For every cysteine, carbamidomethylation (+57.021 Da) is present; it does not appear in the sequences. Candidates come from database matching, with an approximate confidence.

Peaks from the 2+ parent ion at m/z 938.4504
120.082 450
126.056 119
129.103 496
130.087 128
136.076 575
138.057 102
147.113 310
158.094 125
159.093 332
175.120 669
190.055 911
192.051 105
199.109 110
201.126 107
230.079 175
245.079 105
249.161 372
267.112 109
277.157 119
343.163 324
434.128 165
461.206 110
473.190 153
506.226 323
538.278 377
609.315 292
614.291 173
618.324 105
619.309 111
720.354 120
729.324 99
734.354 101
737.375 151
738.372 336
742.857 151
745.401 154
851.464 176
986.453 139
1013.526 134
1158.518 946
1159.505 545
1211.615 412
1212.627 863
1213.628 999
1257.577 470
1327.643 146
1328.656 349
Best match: YIDNLVGDEKDFYER (99%)
Chemical formula: C84H122N20O29
Calculated monoisotopic mass: 1874.8687 Da
Mass error: +9.4 ppm
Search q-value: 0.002
Measured neutral mass: 1874.886 Da
Peak identities: 175.12 = y1; 614.29 = y4; 729.32 = y5; 986.45 = y7; 1158.52 = y9; 1257.58 = y10; 742.86 = y12^2; 277.16 = b2; 506.23 = b4; 619.31 = b5; 158.09 = y1-17; 734.35 = y12-17^2; 249.16 = a2; 343.16 = int. IDN; 120.08 = imm F; 136.08 = imm Y

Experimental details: Sample from Arabidopsis thaliana. Conditions of this sample: strain: Col-0; genotype: wild type; material: seedlings (cotyledons); treatment: lincomycin; time: 6 days after sowing; extract: soluble protein fraction. For digestion, trypsin was used. MS instrument: Q Exactive.